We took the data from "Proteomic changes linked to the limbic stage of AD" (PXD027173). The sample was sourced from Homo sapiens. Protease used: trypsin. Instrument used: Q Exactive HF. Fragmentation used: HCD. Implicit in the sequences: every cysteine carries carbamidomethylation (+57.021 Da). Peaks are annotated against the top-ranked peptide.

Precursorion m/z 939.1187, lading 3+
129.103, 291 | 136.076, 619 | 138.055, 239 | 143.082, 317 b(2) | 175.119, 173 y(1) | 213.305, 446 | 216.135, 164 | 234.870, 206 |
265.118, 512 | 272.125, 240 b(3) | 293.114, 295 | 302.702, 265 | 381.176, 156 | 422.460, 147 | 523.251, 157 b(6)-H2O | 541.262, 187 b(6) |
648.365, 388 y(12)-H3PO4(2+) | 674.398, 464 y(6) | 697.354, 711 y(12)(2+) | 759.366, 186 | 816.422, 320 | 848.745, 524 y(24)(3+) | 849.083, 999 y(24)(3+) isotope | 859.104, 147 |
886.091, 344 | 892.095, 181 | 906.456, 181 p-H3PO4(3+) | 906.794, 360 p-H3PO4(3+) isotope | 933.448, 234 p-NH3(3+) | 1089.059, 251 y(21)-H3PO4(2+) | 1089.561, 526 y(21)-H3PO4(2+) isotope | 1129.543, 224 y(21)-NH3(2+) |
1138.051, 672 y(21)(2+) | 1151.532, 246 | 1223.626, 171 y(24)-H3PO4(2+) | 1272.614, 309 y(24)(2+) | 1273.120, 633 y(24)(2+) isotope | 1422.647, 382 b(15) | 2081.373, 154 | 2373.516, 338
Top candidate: AAEPTAPLSHSASSDPADRLS(ph)PFLAAR
Assignment confidence: weak
Other candidates: none found
Precursor neutral mass: 2814.334 Da